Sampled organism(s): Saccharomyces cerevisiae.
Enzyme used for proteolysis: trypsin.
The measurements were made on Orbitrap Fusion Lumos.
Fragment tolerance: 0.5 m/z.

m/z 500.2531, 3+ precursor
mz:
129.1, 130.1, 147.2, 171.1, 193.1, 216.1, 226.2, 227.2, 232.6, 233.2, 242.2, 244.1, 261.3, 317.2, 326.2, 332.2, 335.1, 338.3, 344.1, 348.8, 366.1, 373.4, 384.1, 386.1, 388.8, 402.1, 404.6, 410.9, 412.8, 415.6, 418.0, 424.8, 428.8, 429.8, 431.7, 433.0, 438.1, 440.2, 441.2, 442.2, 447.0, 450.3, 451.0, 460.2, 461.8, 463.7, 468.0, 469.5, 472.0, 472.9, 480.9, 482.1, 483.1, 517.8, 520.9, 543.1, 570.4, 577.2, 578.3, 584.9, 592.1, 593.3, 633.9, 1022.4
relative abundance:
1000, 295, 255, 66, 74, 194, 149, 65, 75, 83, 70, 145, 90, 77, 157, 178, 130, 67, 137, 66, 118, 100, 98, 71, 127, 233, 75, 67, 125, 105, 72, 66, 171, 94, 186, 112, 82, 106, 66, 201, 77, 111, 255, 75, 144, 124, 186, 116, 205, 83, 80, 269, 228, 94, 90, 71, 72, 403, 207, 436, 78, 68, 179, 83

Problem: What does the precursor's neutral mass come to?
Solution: 1497.737 Da, found by subtracting 1.00728 from the m/z and multiplying the difference by 3.

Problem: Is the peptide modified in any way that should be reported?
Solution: Yes. Reportable: phosphorylation on S6.

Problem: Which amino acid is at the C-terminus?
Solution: K (lysine).

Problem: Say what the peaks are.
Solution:
147.2: y1 +K
317.2: y3 +AV
577.2: y5 +PY
402.1: y7++ +PK
520.9: y9++ +AS[+79.9663]
216.1: b2 +SK
344.1: b3 +Q
461.8: b8++
129.1: y1-H2O
326.2: b3-H2O
442.2: b4-NH3
348.8: b7-H3PO4++
543.1: b10-H3PO4++

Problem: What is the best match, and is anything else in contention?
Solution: SKQDAS[+79.9663]PKPYAVK (near certain)

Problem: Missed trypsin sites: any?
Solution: 1, after K2.

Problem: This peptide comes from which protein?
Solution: Large ribosomal subunit protein eL8A (RPL8A, P17076), residues 121 to 133; the same sequence is also encoded elsewhere (other genes: 1).

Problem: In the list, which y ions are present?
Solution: y1, y3, y5, y7 and y9.

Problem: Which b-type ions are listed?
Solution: b2, b3 and b8.